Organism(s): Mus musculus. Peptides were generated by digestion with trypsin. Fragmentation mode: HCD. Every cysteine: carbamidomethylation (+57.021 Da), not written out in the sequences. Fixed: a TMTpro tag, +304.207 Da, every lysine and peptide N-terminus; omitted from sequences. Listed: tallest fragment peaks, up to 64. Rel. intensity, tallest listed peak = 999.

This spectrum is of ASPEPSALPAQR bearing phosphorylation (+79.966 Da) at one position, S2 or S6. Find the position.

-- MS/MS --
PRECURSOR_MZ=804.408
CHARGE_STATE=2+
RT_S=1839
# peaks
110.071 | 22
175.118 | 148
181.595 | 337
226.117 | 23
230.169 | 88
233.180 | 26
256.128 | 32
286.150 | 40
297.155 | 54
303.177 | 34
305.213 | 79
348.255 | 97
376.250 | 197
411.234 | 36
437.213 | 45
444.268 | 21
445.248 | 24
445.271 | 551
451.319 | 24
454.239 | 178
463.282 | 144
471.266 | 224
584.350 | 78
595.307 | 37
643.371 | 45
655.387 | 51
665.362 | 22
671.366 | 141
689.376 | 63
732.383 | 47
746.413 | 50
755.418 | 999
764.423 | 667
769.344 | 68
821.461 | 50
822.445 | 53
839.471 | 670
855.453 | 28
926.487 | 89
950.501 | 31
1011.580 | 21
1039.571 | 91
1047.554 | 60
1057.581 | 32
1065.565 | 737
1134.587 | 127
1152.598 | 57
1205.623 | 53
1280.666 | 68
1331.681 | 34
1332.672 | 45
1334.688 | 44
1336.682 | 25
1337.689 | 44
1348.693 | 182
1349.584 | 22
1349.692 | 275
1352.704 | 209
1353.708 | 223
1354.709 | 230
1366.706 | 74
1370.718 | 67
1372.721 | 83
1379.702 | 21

AS(+79.97)PEPSALPAQR, modified at S2. A modification at S2 accounts for b4 at 769.344, y8 at 839.471 and y10 at 1065.565, whereas one at S6 does not.

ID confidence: 99%
Peak annotations:
m/z 175.118: y1
m/z 303.177: y2
m/z 471.266: y4
m/z 584.350: y5
m/z 655.387: y6
m/z 839.471: y8
m/z 1065.565: y10
m/z 376.250: b1
m/z 769.344: b4
m/z 286.150: y2-17
m/z 454.239: y4-17
m/z 821.461: y8-18
m/z 822.445: y8-17
m/z 411.234: y8-18^2+
m/z 950.501: y9-18
m/z 1047.554: y10-18
m/z 1134.587: y11-98
m/z 445.271: b2-98
m/z 671.366: b4-98
m/z 855.453: b6-98
m/z 926.487: b7-98
m/z 1039.571: b8-98
m/z 348.255: a1
m/z 755.418: precursor-98^2+
m/z 256.128: internal PSA
m/z 297.155: internal PAQ
m/z 595.307: internal PEPSAL
m/z 305.213: whole tag